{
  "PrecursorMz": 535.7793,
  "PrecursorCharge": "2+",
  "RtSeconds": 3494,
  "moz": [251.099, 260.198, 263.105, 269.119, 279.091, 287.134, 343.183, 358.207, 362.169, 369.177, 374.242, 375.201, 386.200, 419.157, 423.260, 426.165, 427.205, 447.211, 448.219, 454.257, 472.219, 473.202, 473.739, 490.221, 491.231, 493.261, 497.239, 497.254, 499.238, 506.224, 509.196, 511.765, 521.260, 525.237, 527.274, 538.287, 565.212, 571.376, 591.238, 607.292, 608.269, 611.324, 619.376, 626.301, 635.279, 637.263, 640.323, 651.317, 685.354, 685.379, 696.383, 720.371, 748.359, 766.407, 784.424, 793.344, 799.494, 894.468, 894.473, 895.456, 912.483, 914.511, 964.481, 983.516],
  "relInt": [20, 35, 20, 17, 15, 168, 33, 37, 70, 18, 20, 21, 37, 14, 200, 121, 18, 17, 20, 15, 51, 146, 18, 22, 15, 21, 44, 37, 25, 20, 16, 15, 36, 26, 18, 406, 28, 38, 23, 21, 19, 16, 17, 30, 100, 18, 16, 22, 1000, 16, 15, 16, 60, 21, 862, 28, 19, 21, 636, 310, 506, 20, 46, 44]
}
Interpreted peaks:
y(5)	685.354
y(6)	784.424
y(7)-H2O	894.473
y(7)	912.483
y(4)	538.287
y(7)-NH3	895.456
y(3)	423.260
b(3)	287.134
internal FDY	426.165
internal VFD	362.169
y(8)	983.516
b(4)	386.200
a(4)	358.207
y(4)-NH3	521.260
y(2)	260.198
y(5) 2+	343.183
b(7)-H2O	793.344
internal VFDY	525.237
internal QVF	375.201
y(6)-H2O	766.407
p-NH3 2+	527.274
b(4)-NH3	369.177
Suggested sequence: SAQVFDYLK
Posterior probability: 0.99
Modifications: none
Theoretical neutral mass: 1069.5444 Da
Matched intensity: 80%
Bond coverage: 7 of 8
Observed mass: 1069.544 Da
Residues whose order the peaks leave open: L8-K9

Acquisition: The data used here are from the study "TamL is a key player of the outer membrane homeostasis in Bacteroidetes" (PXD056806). Source organism: Flavobacterium johnsoniae. Conditions of this sample: medium: CYE medium. The enzyme used for digestion was trypsin. Instrument = timsTOF Pro.